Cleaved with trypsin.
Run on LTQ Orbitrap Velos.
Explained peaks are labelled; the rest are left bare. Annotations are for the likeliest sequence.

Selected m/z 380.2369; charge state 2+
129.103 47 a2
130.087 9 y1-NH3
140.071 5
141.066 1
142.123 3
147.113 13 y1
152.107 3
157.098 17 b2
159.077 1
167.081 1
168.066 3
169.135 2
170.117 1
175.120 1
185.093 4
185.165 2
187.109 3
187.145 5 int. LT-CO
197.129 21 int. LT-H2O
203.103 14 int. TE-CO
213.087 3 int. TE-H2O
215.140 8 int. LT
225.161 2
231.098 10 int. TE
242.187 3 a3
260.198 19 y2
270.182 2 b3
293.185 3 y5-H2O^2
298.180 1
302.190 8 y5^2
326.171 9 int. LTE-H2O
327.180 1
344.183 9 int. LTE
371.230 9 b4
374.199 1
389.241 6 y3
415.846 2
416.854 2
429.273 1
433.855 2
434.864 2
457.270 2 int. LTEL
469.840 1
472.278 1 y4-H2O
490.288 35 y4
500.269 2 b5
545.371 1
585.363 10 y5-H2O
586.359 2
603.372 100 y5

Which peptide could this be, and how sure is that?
{"GVLTELK": 0.98}

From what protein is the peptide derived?
phosphoenolpyruvate carboxykinase (GTP) (MGAL_10B018446, A0A8B6CG53), residues 85 to 91 (shared; other genes: 1).

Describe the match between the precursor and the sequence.
Error +7.2 ppm vs. calculated m/z 380.2342.